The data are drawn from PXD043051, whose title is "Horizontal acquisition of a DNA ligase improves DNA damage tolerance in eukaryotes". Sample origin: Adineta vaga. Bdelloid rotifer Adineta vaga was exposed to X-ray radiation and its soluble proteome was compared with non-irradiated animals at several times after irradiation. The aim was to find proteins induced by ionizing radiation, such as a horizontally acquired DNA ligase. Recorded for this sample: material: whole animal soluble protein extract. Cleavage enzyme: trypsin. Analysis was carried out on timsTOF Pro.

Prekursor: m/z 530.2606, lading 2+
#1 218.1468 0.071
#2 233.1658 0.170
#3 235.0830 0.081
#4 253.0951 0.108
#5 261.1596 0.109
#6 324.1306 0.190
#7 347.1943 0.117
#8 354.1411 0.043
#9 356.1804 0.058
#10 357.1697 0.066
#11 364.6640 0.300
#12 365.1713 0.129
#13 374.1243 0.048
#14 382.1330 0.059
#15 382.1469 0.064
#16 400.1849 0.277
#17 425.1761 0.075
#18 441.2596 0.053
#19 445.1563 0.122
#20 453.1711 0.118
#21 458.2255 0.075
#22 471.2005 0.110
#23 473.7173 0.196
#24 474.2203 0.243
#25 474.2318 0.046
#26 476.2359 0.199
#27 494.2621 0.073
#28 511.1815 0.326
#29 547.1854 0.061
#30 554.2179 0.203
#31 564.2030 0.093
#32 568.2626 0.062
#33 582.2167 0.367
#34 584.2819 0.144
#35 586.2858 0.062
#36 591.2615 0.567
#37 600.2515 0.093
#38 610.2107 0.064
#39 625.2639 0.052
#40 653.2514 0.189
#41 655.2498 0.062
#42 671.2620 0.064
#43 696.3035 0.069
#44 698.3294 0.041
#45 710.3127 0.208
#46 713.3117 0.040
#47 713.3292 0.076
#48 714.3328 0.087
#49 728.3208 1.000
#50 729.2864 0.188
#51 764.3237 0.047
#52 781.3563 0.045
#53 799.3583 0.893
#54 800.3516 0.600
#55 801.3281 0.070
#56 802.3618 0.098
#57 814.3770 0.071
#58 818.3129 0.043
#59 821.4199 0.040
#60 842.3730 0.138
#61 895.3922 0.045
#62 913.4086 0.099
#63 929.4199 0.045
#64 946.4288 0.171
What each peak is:
- y(2) +AK, 218.15
- y(3) +E, 347.19
- y(4) +E, 476.24
- y(5) +D, 591.26
- y(6) +H, 728.32
- y(6)++, 364.66
- y(7) +A, 799.36
- y(7)++, 400.18
- y(8) +F, 946.43
- y(8)++, 473.72
- b(2) +LF, 261.16
- b(5) +AHD, 584.28
- b(6) +E, 713.33
- b(6)++, 357.17
- b(7) +E, 842.37
- b(8) +A, 913.41
- y(4)-H2O, 458.23
- y(6)-H2O, 710.31
- y(7)-H2O, 781.36
- b(8)-H2O, 895.39
- a(2), 233.17
- a(7), 814.38
- int. HD, 253.10
- int. AHD, 324.13
- int. HDE, 382.13
- int. DEEA, 445.16
- int. AHDE, 453.17
- int. FAHD, 471.20
- int. HDEE, 511.18
Candidates, best first:
- LFAHDEEAK - 99%
Mods: none | Molecular formula: C47H70N12O16 | Theoretical neutral mass: 1058.5033 Da | Error: +3.2 ppm | Backbone bonds with an ion: 8 of 8 | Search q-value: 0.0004 | Neutral mass: 1058.507 Da | Residues the ladder does not order: none